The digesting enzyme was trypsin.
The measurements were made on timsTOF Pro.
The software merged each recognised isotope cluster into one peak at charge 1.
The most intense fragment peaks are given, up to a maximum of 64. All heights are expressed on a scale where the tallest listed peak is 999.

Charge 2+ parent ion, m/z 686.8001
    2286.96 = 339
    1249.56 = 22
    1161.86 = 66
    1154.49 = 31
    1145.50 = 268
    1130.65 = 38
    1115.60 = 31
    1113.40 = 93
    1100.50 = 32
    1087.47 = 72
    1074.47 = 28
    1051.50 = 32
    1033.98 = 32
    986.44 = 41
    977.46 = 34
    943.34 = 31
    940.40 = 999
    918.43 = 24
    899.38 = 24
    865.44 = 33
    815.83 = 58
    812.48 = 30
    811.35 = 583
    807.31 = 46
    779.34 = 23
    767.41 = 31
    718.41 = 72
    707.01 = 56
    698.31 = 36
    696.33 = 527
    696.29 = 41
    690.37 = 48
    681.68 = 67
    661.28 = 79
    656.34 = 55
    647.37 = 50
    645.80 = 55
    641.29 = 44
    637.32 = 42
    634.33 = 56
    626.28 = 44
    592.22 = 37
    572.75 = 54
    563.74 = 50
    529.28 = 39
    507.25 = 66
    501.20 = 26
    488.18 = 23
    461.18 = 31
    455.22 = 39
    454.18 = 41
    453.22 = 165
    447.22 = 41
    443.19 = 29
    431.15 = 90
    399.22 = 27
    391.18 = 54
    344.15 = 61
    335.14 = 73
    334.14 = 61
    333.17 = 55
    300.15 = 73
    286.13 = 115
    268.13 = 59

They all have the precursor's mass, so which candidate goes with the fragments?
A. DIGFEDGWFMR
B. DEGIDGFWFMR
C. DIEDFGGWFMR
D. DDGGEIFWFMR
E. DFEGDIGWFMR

Option A. b and y ions matched to peaks: 6 for A, 0 for B, 2 for C, 0 for D and 1 for E.

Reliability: 99%
Ion assignments: y7 = 940.40, y6 = 811.35, y5 = 696.33, b3 = 286.13, y8 = 1087.47, int GFE = 334.14, b3-H2O = 268.13, y9^2+ = 572.75, int GWF = 391.18, y9-H2O^2+ = 563.74, int EDGW = 488.18